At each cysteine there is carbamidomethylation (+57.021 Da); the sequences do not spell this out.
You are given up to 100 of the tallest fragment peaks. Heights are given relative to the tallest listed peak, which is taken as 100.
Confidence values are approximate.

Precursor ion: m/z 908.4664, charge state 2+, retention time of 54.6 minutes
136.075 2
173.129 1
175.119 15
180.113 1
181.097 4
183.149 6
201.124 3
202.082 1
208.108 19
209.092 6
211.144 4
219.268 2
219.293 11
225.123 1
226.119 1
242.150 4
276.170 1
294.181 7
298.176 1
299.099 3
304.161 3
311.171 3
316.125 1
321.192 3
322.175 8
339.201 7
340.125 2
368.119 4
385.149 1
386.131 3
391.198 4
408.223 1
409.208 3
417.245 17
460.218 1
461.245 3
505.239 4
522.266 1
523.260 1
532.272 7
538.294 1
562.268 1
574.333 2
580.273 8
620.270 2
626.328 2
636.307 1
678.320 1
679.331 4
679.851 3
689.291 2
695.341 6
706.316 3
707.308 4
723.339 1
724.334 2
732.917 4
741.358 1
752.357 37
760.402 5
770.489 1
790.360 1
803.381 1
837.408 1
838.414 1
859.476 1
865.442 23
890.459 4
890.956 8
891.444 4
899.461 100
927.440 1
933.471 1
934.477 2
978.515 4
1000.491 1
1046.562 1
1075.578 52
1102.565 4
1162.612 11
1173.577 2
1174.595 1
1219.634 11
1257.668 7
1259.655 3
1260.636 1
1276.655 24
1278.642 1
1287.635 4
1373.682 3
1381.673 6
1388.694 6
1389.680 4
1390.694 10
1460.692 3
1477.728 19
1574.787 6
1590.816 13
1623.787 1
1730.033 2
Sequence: QPISNGGSPIIGYDIER
How sure: 99%
Not ruled out: none
Modified residues: none | Precursor error: +1.1 ppm | Matched intensity: 73% | Bonds covered: 14 of 16 | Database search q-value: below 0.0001 | From protein: Bent, isoform F (bt, D1YSG0) | Protein positions: 6084-6100 | Taxon: Drosophila melanogaster | Order not fixed by the main ion series: Q1-P2, P9-I10
Identified fragments: [(175.119, "y1"), (304.161, "y2"), (417.245, "y3"), (532.272, "y4"), (695.341, "y5"), (752.357, "y6"), (865.442, "y7"), (1075.578, "y9"), (538.294, "y9++"), (1162.612, "y10"), (1219.634, "y11"), (1276.655, "y12"), (1390.694, "y13"), (1477.728, "y14"), (1590.816, "y15"), (226.119, "b2"), (339.201, "b3"), (741.358, "b8"), (1373.682, "y13-NH3"), (1460.692, "y14-NH3"), (208.108, "b2-H2O"), (209.092, "b2-NH3"), (321.192, "b3-H2O"), (322.175, "b3-NH3"), (408.223, "b4-H2O"), (409.208, "b4-NH3"), (522.266, "b5-H2O"), (580.273, "b6-NH3"), (636.307, "b7-H2O"), (723.339, "b8-H2O"), (933.471, "b10-H2O"), (1046.562, "b11-H2O"), (1381.673, "b14-H2O"), (899.461, "precursor-H2O++"), (173.129, "int(IS-CO)"), (183.149, "int(PI-CO)"), (201.124, "int(IS)"), (202.082, "int(SN)"), (211.144, "int(PI)"), (298.176, "int(PIS)"), (316.125, "int(SNGG)"), (136.075, "imm(Y)"), (934.477, "b10-H2O M+1")]

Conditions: The sample material stems from Drosophila melanogaster. Recorded for this sample: material: flight muscle. Digestion was done with trypsin. Fragmentation: HCD; instrument: Q Exactive HF.